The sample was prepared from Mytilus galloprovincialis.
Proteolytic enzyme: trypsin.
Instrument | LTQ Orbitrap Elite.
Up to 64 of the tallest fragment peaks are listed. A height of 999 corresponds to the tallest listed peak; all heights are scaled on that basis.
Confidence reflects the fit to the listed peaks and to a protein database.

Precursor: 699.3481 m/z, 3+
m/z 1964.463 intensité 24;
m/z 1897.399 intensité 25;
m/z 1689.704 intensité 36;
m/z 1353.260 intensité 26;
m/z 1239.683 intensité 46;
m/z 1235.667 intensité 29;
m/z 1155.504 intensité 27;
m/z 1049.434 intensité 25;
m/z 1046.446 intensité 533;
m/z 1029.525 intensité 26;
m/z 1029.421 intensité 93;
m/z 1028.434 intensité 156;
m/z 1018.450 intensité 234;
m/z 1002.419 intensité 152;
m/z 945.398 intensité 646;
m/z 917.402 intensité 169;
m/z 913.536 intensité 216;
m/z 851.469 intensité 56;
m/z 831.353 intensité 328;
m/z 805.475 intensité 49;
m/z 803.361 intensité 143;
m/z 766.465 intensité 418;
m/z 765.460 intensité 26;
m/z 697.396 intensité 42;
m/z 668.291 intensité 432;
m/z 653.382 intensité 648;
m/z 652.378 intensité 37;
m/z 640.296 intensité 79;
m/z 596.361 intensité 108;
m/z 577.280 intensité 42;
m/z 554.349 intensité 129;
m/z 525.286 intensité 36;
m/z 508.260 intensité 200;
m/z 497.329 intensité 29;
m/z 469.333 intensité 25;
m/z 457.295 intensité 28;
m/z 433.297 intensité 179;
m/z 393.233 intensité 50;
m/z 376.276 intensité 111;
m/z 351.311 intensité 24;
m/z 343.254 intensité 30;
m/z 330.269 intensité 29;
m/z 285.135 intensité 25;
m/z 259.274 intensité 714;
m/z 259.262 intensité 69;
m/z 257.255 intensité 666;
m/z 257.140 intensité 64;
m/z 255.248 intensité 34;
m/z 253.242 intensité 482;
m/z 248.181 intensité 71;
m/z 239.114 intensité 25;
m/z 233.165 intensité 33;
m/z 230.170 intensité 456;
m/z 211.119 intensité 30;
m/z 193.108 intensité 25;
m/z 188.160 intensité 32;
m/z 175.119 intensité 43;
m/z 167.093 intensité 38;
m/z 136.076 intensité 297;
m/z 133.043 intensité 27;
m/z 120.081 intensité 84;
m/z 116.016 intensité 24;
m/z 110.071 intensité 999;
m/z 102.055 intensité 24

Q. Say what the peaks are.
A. 110.071 [Imm-H]; 120.081 [Imm-F]; 133.043 [Imm-C(cam)]; 136.076 [Imm-Y]; 211.119 [int. TH-CO]; 230.170 [cleaved tag]; 239.114 [int. TH]; 257.140 [int. HF-CO]; 285.135 [int. HF]; 376.276 [y1]; 393.233 [b1]; 433.297 [y2]; 508.260 [b2]; 596.361 [y3]; 640.296 [a3]; 653.382 [y4]; 668.291 [b3]; 766.465 [y5]; 803.361 [a4]; 831.353 [b4]; 913.536 [y6]; 917.402 [a5]; 945.398 [b5]; 1018.450 [a6]; 1028.434 [b6-H2O]; 1029.421 [b6-NH3]; 1046.446 [b6]

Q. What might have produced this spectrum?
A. [+229.1629]-YDC[+57.0215]YNTHFIGYGK[+229.1629] (prob. 99%)